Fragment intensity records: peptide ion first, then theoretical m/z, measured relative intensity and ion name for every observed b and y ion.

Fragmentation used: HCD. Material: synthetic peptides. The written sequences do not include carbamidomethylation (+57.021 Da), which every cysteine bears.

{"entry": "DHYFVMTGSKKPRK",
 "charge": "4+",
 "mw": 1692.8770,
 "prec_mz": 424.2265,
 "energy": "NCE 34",
 "masses": [901.558, 800.510, 793.334, 743.489, 662.293, 656.457, 566.337, 563.225, 528.362, 516.803, 476.205, 451.283, 447.694, 432.213, 416.156, 400.759, 400.267, 377.894, 372.248, 344.871, 331.650, 328.732, 303.214, 301.191, 267.508, 264.684, 253.093, 248.501, 200.637, 147.113],
 "heights": [2, 6, 1, 3, 15, 4, 3, 45, 18, 51, 8, 100, 1, 1, 85, 42, 34, 1, 12, 2, 1, 5, 1, 4, 1, 1, 54, 1, 1, 5],
 "assignment": ["y8+", "y7+", "b6+", "y6+", "b5+", "y5+", "y10++", "b4+", "y4+", "y9++", "b8++", "y8++", "b7++", "b11+++", "b3+", "y7++", "y3+", "y10+++", "y6++", "y9+++", "b5++", "y5++", "y2+", "y8+++", "y7+++", "y4++", "b2+", "y6+++", "y3++", "y1+"]}

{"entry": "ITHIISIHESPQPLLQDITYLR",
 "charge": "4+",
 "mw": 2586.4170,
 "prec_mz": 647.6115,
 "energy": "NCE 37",
 "masses": [1356.727, 1231.704, 1134.652, 1131.616, 1044.584, 1021.568, 1005.536, 915.541, 908.484, 783.936, 780.425, 778.482, 727.394, 680.385, 679.377, 678.867, 665.398, 616.356, 614.838, 578.366, 567.830, 566.311, 552.314, 522.795, 485.265, 465.282, 458.274, 452.914, 451.266, 377.877, 352.198, 288.203, 215.139, 175.119],
 "heights": [8, 2, 4, 18, 10, 48, 12, 4, 69, 5, 84, 4, 7, 9, 83, 100, 80, 2, 19, 13, 4, 66, 77, 14, 2, 32, 6, 3, 24, 4, 54, 12, 8, 32],
 "assignment": ["b12+", "y10+", "y9+", "b10+", "b9+", "y8+", "y17++", "b8+", "y7+", "b14++", "y6+", "b7+", "b13++", "y11++", "b18+++", "b12++", "y5+", "y10++", "b11++", "b5+", "y9++", "b10++", "y4+", "b9++", "b13+++", "b4+", "b8++", "b12+++", "y3+", "b10+++", "b3+", "y2+", "b2+", "y1+"]}

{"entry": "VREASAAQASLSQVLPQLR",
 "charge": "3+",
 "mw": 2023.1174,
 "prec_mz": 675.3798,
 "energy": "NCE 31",
 "masses": [1511.818, 1299.665, 1211.711, 1171.607, 1140.674, 1084.575, 1053.641, 971.490, 940.557, 884.458, 853.525, 813.421, 725.467, 699.870, 685.363, 650.336, 626.398, 614.326, 586.307, 543.289, 542.791, 513.314, 486.249, 456.257, 442.733, 427.266, 416.262, 407.214, 343.185, 307.666, 288.203, 257.161, 256.177, 175.119],
 "heights": [2, 4, 3, 4, 6, 9, 4, 14, 41, 14, 22, 20, 43, 10, 21, 6, 62, 14, 14, 6, 4, 100, 14, 4, 17, 1, 2, 20, 11, 1, 4, 9, 1, 12],
 "assignment": ["b15+", "b13+", "y11+", "b12+", "y10+", "b11+", "y9+", "b10+", "y8+", "b9+", "y7+", "b8+", "y6+", "b14++", "b7+", "b13++", "y5+", "b6+", "b12++", "b5+", "b11++", "y4+", "b10++", "b4+", "b9++", "y7++", "y3+", "b8++", "b7++", "b6++", "y2+", "y4++", "b2+", "y1+"]}